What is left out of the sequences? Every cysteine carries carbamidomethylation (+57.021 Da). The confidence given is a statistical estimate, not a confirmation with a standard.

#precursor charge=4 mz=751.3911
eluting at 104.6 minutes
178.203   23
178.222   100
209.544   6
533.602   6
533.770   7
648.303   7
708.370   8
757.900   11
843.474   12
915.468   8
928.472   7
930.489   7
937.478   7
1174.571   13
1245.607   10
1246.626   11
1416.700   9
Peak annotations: 843.474 -> y6; 1174.571 -> y9 +EDS; 1245.607 -> y10 +A; 708.370 -> y12 2+ +GL; 757.900 -> y13 2+ +V; 648.303 -> b5; 915.468 -> b8-H2O
Candidate peptides: {"DLQQYVSVVVLDEVGLAEDSPK[GG]M[Oxidation]PLK": "55%"}
Neutral mass: 3001.535 Da

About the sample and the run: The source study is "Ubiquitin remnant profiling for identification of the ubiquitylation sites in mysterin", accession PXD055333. The sample was taken from Homo sapiens. Sample conditions: strain: HEK293T; material: cells; genotype: mysterin wild type overexpression; extract: K-ε-GG ubiquitin remnant peptide enrichment. The proteins underwent trypsin digestion. Tandem mass spectra were obtained on Orbitrap Fusion Lumos by means of HCD fragmentation.